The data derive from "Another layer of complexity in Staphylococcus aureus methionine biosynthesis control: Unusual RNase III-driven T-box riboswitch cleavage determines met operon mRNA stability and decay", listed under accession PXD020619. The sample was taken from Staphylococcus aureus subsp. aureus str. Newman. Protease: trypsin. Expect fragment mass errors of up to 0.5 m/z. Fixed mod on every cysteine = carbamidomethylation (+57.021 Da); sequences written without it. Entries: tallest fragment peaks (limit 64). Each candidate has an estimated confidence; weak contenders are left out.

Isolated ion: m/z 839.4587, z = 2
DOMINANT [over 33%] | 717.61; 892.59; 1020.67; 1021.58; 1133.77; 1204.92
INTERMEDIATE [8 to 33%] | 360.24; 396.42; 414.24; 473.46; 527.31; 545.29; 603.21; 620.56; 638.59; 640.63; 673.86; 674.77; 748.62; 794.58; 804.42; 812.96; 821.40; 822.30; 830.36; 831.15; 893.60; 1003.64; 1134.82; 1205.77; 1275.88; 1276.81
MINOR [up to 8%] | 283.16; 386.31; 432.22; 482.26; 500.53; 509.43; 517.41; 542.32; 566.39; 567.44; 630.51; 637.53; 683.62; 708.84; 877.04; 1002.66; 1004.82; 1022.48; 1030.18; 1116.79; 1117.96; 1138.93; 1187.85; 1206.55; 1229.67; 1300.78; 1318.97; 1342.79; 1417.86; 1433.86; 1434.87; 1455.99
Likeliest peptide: IMSAAAIQGSQFIGKR - almost certain
Formula: C73H124N22O21S
Explained intensity: 71%
Bonds covered: 10 of 15
Protein: Uncharacterized protein (NWMN_0948, A0A0H3KFN5)
Protein positions: 105-120
Taxon: Staphylococcus aureus
Observed mass: 1676.903 Da
Order not fixed by the main ion series: I1-M2, S3-A4, G9-S10, G14-R16
Ions assigned: y3 360.24 | b4-NH3 386.31 | y4 473.46 | a6 517.41 | b6-H2O 527.31 | b6 545.29 | y11++ 603.21 | y5 620.56 | a7 630.51 | y12++ 638.59 | y14++ 717.61 | y6 748.62 | prec-H2O++ 830.36 | y8 892.59 | y8 13C 893.60 | y9-H2O 1002.66 | y9-NH3 1003.64 | y9-NH3 13C 1004.82 | y9 1020.67 | y9 13C 1021.58 | y10-NH3 1116.79 | y10 1133.77 | y10 13C 1134.82 | y11 1204.92 | b12 1205.77 | y12 1275.88 | y12 13C 1276.81 | b13-H2O 1300.78 | y14 1433.86 | y14 13C 1434.87